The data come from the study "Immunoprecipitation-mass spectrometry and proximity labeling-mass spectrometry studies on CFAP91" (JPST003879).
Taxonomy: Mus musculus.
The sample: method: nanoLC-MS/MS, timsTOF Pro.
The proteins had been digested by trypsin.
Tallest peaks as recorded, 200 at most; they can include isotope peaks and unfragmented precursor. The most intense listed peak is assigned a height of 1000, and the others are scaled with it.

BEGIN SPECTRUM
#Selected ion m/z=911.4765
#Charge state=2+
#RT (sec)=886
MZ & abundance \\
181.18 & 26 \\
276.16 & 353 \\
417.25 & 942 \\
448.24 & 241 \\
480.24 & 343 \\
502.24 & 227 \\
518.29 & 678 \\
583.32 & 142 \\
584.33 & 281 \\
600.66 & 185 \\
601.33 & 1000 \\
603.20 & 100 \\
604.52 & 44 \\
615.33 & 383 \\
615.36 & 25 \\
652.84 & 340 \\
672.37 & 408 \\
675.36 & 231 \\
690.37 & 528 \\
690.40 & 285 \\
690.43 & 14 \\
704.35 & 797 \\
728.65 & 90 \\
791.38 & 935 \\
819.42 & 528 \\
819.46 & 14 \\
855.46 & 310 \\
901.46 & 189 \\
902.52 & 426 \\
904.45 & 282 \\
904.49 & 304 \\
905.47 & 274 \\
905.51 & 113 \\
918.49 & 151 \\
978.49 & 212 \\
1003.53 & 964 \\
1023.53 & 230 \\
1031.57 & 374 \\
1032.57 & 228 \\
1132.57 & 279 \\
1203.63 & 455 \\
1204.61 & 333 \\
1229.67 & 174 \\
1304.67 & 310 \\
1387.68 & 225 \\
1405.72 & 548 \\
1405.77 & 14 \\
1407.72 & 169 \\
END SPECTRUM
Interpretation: (cam)-VFLTTAEVISQQVSDK (likely)
Precursor neutral mass: 1820.938 Da
Marked peaks: {"417.25": "b3+", "448.24": "y4+", "518.29": "b4+", "601.33": "b5-H2O+", "652.84": "y12++", "672.37": "b6-H2O+", "690.37": "b6+", "704.35": "y6+", "791.38": "y7+", "819.42": "b7+", "904.49": "y8+", "918.49": "b8+", "1003.53": "y9+", "1031.57": "b9+", "1032.57": "b9+ isotope", "1132.57": "y10+", "1203.63": "y11+", "1229.67": "b11-NH3+", "1304.67": "y12+", "1387.68": "y13-H2O+", "1405.72": "y13+"}